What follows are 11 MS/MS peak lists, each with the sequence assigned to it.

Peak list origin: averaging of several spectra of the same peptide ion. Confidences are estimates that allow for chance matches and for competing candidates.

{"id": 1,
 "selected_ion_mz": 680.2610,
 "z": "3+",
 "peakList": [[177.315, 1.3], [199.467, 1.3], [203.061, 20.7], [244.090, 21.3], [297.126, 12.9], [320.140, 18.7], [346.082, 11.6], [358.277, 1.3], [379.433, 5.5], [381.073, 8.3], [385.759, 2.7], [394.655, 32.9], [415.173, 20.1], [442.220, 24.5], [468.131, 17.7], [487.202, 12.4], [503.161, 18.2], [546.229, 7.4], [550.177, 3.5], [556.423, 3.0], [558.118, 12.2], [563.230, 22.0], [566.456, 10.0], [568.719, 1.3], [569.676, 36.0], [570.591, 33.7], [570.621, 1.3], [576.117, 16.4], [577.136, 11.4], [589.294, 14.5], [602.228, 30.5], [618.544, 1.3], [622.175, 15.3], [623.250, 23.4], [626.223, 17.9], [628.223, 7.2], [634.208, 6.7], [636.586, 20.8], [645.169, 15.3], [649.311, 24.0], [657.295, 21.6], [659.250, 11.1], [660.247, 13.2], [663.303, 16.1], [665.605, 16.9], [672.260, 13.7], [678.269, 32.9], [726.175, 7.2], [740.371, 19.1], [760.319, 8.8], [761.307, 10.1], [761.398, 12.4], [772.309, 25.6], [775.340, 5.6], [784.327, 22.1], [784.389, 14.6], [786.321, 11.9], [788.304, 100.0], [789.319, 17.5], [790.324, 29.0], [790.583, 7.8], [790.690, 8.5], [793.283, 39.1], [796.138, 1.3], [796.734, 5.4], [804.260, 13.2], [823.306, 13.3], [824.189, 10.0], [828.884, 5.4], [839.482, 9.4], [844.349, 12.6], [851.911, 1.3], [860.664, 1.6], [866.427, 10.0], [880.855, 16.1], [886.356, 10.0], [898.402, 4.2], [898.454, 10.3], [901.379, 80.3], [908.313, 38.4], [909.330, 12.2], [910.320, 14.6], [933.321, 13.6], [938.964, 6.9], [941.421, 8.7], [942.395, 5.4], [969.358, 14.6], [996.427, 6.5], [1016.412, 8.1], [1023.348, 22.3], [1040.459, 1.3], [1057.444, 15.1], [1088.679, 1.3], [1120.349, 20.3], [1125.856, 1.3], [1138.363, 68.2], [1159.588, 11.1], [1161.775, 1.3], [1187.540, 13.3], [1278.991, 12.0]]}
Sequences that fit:
1. HYWDWIDDDDDGDSER (confidence 99%)
Mods: none
Stretches of unproven order: H1-W3, G12-R16
Matched peaks:
788.304: b(5)
901.379: b(6)
1138.363: y(10)
793.283: y(7)
908.313: y(8)
569.676: y(10)^2
394.655: b(5)^2
678.269: y(6)
602.228: b(4)
1023.348: y(9)
563.230: y(5)
203.061: int DS
1120.349: y(10)-H2O
503.161: y(9)-H2O^2
626.223: y(11)^2
789.319: b(5) 13C
660.247: y(6)-H2O
487.202: b(3)
909.330: y(8) 13C
346.082: int DDD
760.319: a(5)
1016.412: b(7)

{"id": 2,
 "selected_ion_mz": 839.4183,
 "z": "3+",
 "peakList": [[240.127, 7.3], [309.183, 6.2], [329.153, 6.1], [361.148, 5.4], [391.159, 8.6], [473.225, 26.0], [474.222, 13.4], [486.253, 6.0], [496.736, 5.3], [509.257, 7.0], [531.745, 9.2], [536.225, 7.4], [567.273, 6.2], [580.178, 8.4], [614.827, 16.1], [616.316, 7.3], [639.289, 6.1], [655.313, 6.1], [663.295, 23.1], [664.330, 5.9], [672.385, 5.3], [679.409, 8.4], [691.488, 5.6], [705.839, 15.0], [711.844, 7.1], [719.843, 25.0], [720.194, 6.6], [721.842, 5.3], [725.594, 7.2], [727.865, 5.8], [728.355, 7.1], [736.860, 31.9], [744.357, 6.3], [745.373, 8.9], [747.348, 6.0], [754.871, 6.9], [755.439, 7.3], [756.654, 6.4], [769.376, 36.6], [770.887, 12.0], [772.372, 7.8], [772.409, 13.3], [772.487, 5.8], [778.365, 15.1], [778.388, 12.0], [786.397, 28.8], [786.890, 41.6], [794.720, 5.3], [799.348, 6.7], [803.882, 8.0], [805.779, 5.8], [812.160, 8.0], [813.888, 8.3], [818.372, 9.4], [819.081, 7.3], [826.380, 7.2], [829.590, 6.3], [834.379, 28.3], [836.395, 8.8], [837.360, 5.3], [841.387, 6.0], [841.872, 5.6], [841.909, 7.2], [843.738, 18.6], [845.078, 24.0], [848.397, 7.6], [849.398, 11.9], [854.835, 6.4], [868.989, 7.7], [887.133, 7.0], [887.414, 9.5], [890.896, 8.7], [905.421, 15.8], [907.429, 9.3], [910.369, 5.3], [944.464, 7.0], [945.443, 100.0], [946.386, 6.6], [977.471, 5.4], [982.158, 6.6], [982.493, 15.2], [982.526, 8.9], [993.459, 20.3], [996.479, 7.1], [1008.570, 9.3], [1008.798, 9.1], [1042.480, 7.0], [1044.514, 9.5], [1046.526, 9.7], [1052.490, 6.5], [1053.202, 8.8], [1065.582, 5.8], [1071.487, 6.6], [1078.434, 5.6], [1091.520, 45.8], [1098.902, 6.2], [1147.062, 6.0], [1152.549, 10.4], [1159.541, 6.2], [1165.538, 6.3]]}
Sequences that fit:
1. KSPAPVVTIDGYEDVPAN[+0.9840]DESALK (confidence 90%)
Mods: deamidation on N18
Stretches of unproven order: K1-V7, T8-D10, A17-K24
Matched peaks:
945.443: y(9)
786.890: b(15)^2 13C
736.860: b(14)^2
786.397: b(15)^2
473.225: y(9)^2
614.827: b(12)^2
1044.514: y(10)
1008.570: b(10)
679.409: b(7)
848.397: y(8)
728.355: b(14)-NH3^2
1159.541: y(11)
727.865: b(14)-H2O^2
1065.582: b(11)

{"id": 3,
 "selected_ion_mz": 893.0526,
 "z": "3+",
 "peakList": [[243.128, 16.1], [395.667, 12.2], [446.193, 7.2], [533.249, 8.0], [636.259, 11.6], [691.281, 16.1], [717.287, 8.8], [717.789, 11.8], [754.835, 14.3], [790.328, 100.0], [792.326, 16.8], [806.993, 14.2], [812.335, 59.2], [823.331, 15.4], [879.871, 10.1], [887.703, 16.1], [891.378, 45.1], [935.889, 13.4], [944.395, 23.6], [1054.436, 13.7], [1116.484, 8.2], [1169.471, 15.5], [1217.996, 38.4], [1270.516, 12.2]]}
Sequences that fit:
1. IEPFKPC[+57.0215]DEQYTDYTPC[+57.0215]EEQK (confidence 90%)
Mods: carbamidomethylation on C7 and carbamidomethylation on C17
Stretches of unproven order: I1-E2, P3-E9, P16-C17, E18-K21
Matched peaks:
790.328: y(6)
812.335: b(13)^2
891.378: y(7)
1217.996: y(19)^2
944.395: b(15)^2
243.128: b(2)
1169.471: y(9)
754.835: b(12)^2
1054.436: y(8)
935.889: b(15)-NH3^2
1270.516: y(10)
395.667: y(6)^2
717.789: y(11)^2 13C
717.287: y(11)^2
1116.484: b(9)
533.249: y(4)
446.193: y(7)^2

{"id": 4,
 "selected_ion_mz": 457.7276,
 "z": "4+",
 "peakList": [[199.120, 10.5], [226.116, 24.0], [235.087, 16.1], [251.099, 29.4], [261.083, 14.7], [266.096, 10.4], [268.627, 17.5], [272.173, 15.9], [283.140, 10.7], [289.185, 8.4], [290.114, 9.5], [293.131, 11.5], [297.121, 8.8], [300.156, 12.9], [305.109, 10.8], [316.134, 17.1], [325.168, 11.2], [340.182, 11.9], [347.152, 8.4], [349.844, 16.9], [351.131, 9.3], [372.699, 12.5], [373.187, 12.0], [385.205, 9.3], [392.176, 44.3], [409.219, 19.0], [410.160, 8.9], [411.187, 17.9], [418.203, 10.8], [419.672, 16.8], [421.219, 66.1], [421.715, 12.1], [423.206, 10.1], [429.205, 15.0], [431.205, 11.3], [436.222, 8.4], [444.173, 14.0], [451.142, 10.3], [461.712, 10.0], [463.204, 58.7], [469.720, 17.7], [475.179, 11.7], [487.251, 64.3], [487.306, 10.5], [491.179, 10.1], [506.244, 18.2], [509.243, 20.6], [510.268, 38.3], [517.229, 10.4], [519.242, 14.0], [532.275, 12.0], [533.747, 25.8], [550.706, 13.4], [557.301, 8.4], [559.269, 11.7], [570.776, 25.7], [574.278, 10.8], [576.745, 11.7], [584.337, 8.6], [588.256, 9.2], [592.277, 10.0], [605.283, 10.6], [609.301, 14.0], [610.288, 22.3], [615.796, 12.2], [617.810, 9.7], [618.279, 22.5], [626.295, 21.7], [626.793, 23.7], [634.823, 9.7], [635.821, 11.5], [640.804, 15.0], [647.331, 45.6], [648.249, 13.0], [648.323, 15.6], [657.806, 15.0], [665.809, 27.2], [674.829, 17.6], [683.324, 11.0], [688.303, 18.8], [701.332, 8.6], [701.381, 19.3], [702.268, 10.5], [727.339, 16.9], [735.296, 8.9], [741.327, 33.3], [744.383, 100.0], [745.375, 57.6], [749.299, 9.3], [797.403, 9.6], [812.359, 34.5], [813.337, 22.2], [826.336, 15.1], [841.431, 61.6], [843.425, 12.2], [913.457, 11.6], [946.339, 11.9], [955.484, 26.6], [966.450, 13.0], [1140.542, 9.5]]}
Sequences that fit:
1. IDYAPQGQNPPHTHPR (confidence 99%)
Mods: none
Stretches of unproven order: I1-Y3, P15-R16
Matched peaks:
744.383: y(6)
421.219: y(7)^2
841.431: y(7)
463.204: b(4)
745.375: b(7)
647.331: y(5)
392.176: b(3)
510.268: y(4)
955.484: y(8)
533.747: y(9)-NH3^2
570.776: y(10)^2
626.793: y(11)-NH3^2 13C
626.295: y(11)-NH3^2
409.219: y(3)
688.303: b(6)
411.187: int PQGQ
469.720: y(8)-NH3^2
674.829: y(12)-NH3^2
727.339: b(7)-H2O
272.173: y(2)
648.323: y(5) 13C
372.699: y(6)^2
421.715: y(7)^2 13C
683.324: y(12)^2
283.140: int PQG
634.823: y(11)^2
1140.542: y(10)
701.332: b(13)-H2O^2

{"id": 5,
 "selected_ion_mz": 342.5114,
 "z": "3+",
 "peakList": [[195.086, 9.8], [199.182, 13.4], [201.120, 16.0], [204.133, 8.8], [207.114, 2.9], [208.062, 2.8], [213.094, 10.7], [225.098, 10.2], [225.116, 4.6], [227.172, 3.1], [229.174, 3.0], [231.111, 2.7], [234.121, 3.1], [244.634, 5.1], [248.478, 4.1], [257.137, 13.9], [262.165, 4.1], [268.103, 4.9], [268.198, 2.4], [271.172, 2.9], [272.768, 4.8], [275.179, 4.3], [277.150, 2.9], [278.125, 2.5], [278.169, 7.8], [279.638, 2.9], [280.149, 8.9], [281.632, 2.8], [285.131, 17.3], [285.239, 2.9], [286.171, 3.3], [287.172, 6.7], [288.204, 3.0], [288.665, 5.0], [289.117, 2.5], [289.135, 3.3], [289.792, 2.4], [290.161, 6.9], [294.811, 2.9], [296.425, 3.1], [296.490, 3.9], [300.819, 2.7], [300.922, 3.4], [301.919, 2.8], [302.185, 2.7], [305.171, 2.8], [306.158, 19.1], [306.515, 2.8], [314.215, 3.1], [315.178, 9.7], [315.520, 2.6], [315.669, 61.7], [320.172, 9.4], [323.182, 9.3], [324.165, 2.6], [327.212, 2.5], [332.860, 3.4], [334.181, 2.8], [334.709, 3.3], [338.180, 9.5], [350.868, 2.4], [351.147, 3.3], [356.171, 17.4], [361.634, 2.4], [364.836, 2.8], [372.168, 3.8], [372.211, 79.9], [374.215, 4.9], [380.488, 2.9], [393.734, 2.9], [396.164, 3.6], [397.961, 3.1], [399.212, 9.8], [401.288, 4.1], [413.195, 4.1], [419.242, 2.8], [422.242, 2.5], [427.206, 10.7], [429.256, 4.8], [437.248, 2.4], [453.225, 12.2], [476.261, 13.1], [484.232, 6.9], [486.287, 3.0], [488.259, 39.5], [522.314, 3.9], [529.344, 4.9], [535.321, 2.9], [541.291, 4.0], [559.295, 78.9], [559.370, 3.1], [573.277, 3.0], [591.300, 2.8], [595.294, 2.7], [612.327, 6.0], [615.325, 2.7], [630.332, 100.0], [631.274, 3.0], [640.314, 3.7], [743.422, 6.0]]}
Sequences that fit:
1. HSLPDGLMR (confidence 90%)
Mods: none
Stretches of unproven order: H1-S2, P4-D5, M8-R9
Matched peaks:
306.158: y(2)
476.261: y(4)
225.098: b(2)
338.180: b(3)
320.172: b(3)-H2O
289.135: y(2)-NH3
573.277: y(5)-H2O
419.242: y(3)

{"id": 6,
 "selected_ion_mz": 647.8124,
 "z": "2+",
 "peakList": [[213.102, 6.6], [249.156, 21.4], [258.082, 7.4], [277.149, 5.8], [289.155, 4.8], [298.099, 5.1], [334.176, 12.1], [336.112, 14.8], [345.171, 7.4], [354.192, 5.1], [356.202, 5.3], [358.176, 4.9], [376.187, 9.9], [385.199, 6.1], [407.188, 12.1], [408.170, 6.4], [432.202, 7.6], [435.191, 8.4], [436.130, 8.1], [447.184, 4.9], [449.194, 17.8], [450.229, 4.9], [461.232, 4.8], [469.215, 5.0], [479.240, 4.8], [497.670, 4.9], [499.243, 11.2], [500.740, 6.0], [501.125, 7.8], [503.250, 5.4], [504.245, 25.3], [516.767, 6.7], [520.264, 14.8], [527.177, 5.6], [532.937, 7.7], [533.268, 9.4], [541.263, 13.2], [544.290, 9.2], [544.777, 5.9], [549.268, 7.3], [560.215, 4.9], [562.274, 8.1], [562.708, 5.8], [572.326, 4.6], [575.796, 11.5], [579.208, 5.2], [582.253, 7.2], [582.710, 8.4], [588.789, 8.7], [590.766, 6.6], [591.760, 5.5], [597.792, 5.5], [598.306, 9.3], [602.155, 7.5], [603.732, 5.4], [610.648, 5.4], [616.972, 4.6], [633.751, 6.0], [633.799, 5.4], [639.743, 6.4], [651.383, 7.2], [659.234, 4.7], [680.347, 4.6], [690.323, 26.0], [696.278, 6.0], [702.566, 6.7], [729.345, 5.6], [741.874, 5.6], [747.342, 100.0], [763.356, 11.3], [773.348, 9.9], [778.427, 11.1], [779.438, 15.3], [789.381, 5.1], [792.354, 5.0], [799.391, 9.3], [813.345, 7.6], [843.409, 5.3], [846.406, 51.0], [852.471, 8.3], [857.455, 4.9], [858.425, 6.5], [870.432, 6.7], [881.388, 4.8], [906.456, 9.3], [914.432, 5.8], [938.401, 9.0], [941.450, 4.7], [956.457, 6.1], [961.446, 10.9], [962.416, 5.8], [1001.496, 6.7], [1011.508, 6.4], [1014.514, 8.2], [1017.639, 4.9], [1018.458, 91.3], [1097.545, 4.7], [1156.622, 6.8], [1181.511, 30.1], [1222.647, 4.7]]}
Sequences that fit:
1. IYGDVGWQSNR (confidence 99%)
Mods: none
Stretches of unproven order: N10-R11
Matched peaks:
747.342: y(6)
1018.458: y(9)
846.406: y(7)
1181.511: y(10)
690.323: y(5)
504.245: y(4)
249.156: a(2)
449.194: b(4)
336.112: int YGD
334.176: b(3)
961.446: y(8)
376.187: y(3)
773.348: b(7)-H2O
582.253: y(10)-H2O^2
277.149: b(2)
729.345: y(6)-H2O
358.176: y(3)-H2O
289.155: y(2)

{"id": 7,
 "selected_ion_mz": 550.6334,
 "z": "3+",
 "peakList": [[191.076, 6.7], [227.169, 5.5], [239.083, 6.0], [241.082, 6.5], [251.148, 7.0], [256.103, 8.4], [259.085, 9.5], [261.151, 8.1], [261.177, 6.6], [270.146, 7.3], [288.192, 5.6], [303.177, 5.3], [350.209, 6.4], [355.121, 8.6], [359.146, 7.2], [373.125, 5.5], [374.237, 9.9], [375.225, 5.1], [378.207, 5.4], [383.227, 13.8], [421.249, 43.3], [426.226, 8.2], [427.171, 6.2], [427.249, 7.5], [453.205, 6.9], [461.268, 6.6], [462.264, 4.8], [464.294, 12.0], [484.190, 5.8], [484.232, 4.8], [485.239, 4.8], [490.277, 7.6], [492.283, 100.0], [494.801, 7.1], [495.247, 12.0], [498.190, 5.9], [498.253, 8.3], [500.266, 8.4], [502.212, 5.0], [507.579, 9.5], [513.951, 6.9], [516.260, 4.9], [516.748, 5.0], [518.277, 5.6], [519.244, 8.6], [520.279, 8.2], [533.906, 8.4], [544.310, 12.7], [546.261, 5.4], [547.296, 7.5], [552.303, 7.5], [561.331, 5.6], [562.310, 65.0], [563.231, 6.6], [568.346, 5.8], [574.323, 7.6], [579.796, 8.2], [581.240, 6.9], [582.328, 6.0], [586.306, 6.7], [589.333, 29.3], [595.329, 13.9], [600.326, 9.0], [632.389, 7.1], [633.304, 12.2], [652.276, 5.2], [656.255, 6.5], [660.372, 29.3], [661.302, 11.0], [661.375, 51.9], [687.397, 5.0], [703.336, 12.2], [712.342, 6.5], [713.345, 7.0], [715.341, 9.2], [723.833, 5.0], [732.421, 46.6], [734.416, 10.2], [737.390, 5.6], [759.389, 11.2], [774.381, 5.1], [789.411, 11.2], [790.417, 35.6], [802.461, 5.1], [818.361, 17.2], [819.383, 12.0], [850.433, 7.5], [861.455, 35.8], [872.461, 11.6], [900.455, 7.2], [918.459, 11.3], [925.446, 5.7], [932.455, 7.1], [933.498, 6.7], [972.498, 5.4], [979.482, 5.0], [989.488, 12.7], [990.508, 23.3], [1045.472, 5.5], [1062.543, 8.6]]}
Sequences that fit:
1. HIVAAPAEEAVTSLNK (confidence 99%)
Mods: none
Stretches of unproven order: H1-I2, N15-K16
Matched peaks:
492.283: b(5)
562.310: y(5)
661.375: y(6)
732.421: y(7)
421.249: b(4)
861.455: y(8)
589.333: b(6)
660.372: b(7)
990.508: y(9)
544.310: y(5)-H2O
989.488: b(10)
495.247: b(10)^2
464.294: a(5)
918.459: b(9)
789.411: b(8)
374.237: y(3)
259.085: int EE
579.796: y(11)^2
261.151: y(2)
900.455: b(9)-H2O
251.148: b(2)
586.306: b(12)-H2O^2
461.268: y(4)
241.082: int EE-H2O
350.209: b(3)
427.171: int PAEE
972.498: y(9)-H2O

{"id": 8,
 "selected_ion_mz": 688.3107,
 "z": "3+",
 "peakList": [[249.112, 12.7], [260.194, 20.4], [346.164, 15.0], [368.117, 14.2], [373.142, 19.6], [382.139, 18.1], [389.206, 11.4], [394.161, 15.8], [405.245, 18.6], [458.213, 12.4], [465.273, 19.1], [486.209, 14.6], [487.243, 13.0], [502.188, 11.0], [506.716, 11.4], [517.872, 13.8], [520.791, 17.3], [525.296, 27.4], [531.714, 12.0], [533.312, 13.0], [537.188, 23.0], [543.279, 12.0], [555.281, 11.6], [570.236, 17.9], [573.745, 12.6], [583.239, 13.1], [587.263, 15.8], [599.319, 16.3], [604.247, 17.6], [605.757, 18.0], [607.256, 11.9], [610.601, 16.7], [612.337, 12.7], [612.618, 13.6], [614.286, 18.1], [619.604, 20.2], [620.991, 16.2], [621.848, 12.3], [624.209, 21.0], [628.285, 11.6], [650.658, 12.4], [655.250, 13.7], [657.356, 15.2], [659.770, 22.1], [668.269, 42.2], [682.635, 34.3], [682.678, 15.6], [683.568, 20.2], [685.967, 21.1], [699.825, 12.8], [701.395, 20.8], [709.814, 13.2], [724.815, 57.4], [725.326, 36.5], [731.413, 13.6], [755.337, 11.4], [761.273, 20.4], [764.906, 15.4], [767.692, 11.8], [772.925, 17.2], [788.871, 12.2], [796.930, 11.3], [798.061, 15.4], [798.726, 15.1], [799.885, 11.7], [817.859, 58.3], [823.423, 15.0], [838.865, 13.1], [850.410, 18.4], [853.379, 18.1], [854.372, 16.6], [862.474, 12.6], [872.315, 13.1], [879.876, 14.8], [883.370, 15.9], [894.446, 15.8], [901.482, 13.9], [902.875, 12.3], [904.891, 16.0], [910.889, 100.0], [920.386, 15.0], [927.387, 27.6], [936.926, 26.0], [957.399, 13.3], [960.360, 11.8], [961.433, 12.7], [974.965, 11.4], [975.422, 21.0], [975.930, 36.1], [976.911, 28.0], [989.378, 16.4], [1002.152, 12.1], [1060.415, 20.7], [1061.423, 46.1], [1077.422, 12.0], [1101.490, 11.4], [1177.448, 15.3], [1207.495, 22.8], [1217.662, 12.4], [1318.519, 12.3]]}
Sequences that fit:
1. LEDAWLQFAVEHSC[+57.0215]DDK (confidence 99%)
Mods: carbamidomethylation on C14
Stretches of unproven order: V10-E11, C14-K17
Matched peaks:
910.889: y(15)^2
817.859: y(13)^2
724.815: y(12)^2
668.269: y(11)^2
725.326: y(12)^2 13C
975.930: y(16)^2 13C
682.635: prec-NH3^3
537.188: y(4)
1207.495: y(10)
659.770: y(11)-NH3^2
624.209: y(5)
975.422: y(16)^2
1060.415: y(9)
761.273: y(6)
373.142: int DAW
853.379: y(14)^2
604.247: y(10)^2
989.378: y(8)
872.315: y(7)-H2O
1318.519: y(11)-NH3
389.206: int LQF
755.337: b(13)-NH3^2
502.188: int EDAW

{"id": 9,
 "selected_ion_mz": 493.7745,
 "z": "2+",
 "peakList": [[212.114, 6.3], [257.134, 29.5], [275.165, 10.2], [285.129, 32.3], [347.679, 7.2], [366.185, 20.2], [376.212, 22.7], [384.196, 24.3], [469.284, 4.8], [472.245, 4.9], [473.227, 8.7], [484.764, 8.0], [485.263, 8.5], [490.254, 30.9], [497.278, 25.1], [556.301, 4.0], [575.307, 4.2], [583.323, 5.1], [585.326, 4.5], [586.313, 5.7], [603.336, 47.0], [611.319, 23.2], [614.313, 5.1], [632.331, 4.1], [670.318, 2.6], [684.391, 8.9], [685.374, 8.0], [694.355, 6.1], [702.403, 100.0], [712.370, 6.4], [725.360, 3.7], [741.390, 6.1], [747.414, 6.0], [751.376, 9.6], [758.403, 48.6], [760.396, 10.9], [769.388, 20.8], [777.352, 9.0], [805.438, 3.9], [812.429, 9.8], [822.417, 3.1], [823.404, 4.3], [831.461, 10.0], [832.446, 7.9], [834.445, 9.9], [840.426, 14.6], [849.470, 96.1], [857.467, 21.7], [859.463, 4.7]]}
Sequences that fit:
1. HFVLNTGAK (confidence 99%)
Mods: none
Stretches of unproven order: none
Matched peaks:
702.403: y(7)
849.470: y(8)
603.336: y(6)
285.129: b(2)
490.254: y(5)
257.134: a(2)
497.278: b(4)
384.196: b(3)
611.319: b(5)
376.212: y(4)
769.388: b(7)
366.185: b(3)-H2O
840.426: b(8)
275.165: y(3)
831.461: y(8)-H2O
812.429: a(8)
751.376: b(7)-H2O
684.391: y(7)-H2O
473.227: y(5)-NH3
485.263: prec-H2O^2 13C
484.764: prec-H2O^2
685.374: y(7)-NH3
832.446: y(8)-NH3
347.679: b(6)-H2O^2
712.370: b(6)
741.390: a(7)
694.355: b(6)-H2O
586.313: y(6)-NH3
583.323: a(5)
472.245: y(5)-H2O
469.284: a(4)
585.326: y(6)-H2O
822.417: b(8)-H2O

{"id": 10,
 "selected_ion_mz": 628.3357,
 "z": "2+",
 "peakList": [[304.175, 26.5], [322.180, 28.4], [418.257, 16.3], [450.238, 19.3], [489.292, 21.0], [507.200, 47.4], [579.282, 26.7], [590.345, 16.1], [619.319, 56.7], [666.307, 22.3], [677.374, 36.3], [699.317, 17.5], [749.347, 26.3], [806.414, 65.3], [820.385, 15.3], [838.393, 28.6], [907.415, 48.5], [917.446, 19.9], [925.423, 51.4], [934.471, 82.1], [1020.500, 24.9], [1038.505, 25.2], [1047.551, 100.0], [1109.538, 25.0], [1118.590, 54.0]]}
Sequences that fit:
1. HAIQESTASLAK (confidence 99%)
Mods: none
Stretches of unproven order: none
Matched peaks:
1047.551: y(10)
934.471: y(9)
806.414: y(8)
619.319: prec-H2O^2
1118.590: y(11)
925.423: b(9)
907.415: b(9)-H2O
677.374: y(7)
838.393: b(8)
322.180: b(3)
579.282: b(5)
304.175: b(3)-H2O
749.347: b(7)-H2O
1038.505: b(10)
1109.538: b(11)
1020.500: b(10)-H2O
666.307: b(6)
489.292: y(5)
917.446: y(9)-NH3
450.238: b(4)
418.257: y(4)
590.345: y(6)
820.385: b(8)-H2O

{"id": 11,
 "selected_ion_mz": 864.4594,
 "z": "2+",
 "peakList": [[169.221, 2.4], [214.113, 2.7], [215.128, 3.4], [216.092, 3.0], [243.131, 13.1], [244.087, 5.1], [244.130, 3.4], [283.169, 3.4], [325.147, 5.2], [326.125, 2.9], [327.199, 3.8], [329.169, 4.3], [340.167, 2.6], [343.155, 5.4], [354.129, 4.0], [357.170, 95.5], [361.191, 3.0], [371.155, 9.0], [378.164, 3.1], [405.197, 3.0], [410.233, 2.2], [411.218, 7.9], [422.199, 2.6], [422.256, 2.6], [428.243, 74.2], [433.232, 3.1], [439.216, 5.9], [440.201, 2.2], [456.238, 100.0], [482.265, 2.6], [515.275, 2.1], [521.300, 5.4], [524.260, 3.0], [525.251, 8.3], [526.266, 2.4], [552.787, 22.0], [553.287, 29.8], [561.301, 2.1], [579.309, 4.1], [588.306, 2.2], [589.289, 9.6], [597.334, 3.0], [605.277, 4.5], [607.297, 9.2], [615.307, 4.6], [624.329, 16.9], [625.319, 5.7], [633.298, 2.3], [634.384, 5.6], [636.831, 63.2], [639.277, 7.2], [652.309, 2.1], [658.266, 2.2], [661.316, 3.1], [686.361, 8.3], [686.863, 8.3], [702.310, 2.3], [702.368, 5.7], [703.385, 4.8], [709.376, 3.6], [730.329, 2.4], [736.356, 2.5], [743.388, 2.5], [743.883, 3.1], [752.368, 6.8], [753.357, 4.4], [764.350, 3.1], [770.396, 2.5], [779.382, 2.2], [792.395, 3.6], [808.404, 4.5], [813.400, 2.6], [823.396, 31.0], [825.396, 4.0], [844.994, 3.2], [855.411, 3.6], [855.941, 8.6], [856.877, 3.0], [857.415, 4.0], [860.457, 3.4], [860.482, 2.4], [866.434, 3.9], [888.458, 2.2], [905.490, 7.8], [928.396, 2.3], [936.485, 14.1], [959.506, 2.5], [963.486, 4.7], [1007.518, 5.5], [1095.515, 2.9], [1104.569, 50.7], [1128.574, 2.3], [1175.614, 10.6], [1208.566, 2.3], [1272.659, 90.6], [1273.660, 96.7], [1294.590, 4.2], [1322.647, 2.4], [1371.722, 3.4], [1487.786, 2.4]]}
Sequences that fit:
1. IENVPAPAIAIDYWR (confidence 99%)
Mods: none
Stretches of unproven order: I1-E2, W14-R15
Matched peaks:
456.238: b(4)
1273.660: y(11) 13C
357.170: b(3)
1272.659: y(11)
428.243: a(4)
636.831: y(11)^2
1104.569: y(9)
823.396: y(6)
553.287: b(5)
552.787: y(9)^2
624.329: b(6)
936.485: y(7)
243.131: b(2)
1175.614: y(10)
607.297: b(6)-NH3
855.941: prec-NH3^2
686.361: y(12)^2
686.863: y(12)^2 13C
905.490: b(9)
639.277: y(4)
752.368: y(5)
439.216: b(4)-NH3
1007.518: y(8)
343.155: int ENV
521.300: int PAPAIA
325.147: int ENV-H2O
244.087: int EN
703.385: b(7)-H2O
329.169: a(3)
579.309: y(10)-H2O^2
792.395: b(8)
1371.722: y(12)
743.883: y(13)^2 13C
216.092: int EN-CO
361.191: y(2)
524.260: y(3)
214.113: int NV
743.388: y(13)^2
959.506: b(10)-NH3
440.201: int ENVP
588.306: y(10)^2
888.458: b(9)-NH3

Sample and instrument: Sample: Zea mays. Fragmentation technique: CID.